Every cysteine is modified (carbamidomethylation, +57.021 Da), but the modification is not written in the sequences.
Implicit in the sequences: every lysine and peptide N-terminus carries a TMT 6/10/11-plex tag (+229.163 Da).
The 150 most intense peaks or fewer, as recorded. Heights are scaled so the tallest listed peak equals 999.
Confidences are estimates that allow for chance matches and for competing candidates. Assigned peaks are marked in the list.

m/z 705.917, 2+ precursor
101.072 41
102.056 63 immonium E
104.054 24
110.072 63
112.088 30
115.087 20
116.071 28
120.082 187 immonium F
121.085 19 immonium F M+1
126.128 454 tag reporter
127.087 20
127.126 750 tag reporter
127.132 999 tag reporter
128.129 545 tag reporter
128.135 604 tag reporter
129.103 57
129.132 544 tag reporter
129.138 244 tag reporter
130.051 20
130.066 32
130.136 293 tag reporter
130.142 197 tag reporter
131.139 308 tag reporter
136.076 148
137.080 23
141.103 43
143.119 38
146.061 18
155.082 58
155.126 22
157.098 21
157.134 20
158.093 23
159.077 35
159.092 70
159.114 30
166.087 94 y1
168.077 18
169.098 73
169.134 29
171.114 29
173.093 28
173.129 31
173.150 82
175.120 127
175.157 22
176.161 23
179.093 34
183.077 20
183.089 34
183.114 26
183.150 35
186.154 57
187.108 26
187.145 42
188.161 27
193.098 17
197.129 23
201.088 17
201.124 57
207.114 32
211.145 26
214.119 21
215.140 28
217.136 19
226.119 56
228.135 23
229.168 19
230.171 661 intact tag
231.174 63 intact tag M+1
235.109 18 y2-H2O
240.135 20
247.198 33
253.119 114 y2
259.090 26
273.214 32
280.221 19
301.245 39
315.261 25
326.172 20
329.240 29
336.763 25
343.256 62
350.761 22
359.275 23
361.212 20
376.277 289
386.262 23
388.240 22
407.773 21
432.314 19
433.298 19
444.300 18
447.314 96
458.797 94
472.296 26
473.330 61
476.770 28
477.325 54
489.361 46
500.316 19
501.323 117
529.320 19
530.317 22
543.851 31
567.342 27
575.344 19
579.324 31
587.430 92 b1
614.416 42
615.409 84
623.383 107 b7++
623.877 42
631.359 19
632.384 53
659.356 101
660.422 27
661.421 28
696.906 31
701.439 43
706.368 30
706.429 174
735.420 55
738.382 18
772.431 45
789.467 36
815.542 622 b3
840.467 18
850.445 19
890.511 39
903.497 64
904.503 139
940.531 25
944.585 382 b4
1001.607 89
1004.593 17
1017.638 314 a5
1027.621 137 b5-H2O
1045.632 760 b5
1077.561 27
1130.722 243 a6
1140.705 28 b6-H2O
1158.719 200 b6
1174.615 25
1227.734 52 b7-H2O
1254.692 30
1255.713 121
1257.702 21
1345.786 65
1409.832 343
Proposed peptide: KLDETISF
Confidence: very strong, 99%
Runners-up: none
Calculated monoisotopic mass: 1409.8172 Da
Cleavages seen: 6 of 7
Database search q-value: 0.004
Taxon: Cupriavidus necator
Termini: one end was not made by the enzyme
Order not fixed by the main ion series: L2-D3

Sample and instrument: Sample organism: Cupriavidus necator H16. Sample conditions: strain: H16; material: cells. Proteolysis: trypsin. The data come from Q Exactive. Note that fragments of known charge are reported as if singly charged.